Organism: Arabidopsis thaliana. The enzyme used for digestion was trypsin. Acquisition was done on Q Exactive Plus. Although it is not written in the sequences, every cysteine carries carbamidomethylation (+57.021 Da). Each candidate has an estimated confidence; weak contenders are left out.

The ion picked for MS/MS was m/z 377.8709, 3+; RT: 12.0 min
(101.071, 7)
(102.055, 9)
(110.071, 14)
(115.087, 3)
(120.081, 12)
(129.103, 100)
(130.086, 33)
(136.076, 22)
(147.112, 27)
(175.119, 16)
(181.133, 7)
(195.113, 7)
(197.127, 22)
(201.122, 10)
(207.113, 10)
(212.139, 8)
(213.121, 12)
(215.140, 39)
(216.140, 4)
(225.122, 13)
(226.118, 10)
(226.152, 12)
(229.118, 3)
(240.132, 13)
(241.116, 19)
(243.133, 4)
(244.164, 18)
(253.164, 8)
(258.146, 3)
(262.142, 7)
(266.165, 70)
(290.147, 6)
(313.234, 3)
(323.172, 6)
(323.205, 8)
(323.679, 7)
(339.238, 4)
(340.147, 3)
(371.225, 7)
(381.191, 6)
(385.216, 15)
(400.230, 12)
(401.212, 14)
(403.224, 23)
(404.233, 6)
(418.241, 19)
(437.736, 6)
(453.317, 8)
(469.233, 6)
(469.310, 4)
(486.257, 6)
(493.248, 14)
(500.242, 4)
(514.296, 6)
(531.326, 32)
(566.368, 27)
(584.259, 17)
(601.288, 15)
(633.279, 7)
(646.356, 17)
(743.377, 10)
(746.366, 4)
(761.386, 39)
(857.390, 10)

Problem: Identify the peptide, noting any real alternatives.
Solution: KELDDLRDK
ID confidence: confident, 99%
Not ruled out: none close

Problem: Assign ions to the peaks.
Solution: 102.055 -> immonium E, 129.103 -> y1-H2O, 130.086 -> y1-NH3, 147.112 -> y1, 201.122 -> internal LD-CO, 215.140 -> internal EL-CO, 225.122 -> internal EL-H2O, 229.118 -> internal LD, 240.132 -> b2-H2O, 241.116 -> b2-NH3, 243.133 -> internal EL, 258.146 -> b2, 262.142 -> y2, 266.165 -> y4++, 323.679 -> y5++, 371.225 -> b3, 381.191 -> y6++, 400.230 -> y3-H2O, 401.212 -> y3-NH3, 418.241 -> y3, 437.736 -> y7++, 469.233 -> b4-NH3, 486.257 -> b4, 493.248 -> b8++, 514.296 -> y4-NH3, 531.326 -> y4, 584.259 -> b5-NH3, 601.288 -> b5, 646.356 -> y5, 743.377 -> y6-H2O, 761.386 -> y6

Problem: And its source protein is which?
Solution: Putative chaperone protein ClpB2, chloroplastic (CLPB2, F4JVJ1), residues 413 to 421; the same sequence is also encoded elsewhere (other genes: 4).

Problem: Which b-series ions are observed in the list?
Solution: b2, b3, b4, b5 and b8.

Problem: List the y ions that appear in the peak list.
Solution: y1, y2, y3, y4, y5, y6 and y7.

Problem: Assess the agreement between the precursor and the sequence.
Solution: Theoretical m/z 377.8717; mass error -2.0 ppm.